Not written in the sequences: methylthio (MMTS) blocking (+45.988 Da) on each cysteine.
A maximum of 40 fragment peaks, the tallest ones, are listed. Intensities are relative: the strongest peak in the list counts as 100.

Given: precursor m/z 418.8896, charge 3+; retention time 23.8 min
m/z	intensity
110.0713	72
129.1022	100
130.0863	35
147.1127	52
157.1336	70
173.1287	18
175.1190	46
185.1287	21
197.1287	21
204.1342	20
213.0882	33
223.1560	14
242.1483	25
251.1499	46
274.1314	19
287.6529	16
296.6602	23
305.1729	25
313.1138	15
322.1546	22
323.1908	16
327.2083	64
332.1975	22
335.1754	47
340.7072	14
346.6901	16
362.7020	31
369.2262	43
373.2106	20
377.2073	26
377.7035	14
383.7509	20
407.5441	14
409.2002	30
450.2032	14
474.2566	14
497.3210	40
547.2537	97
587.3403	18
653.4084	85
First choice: KEIHTVPDMGK
Match probability: 0.99
PTMs: none
Molecular formula: C54H91N15O17S
Calculated monoisotopic mass: 1253.6438 Da
Mass error: +2.5 ppm
Intensity explained: 38%
Cleavages seen: 6 of 10
Organism: Rattus norvegicus
Precursor neutral mass: 1253.647 Da
Peak assignments: 110.0713 immonium H, 129.1022 y1-H2O, 130.0863 y1-NH3, 147.1127 y1, 204.1342 y2, 274.1314 y5 2+, 296.6602 b5-NH3 2+, 305.1729 b5 2+, 335.1754 y3, 450.2032 y4, 547.2537 y5
Probably co-isolated: AIGVKPPR (2+), giving 175.1190 y1, 185.1287 b2, 242.1483 b3, 369.2262 y3, 497.3210 y4, 653.4084 y6

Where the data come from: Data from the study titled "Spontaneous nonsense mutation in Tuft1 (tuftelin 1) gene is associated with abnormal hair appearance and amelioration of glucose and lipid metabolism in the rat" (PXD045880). The analysed material came from Rattus norvegicus. Recorded for this sample: strain: BXH6 recombinant inbred; material: liver; genotype: Tuft1 nonsense mutant. Enzyme used for proteolysis: trypsin. Fragment spectra were generated by HCD and measured on Orbitrap Exploris 480.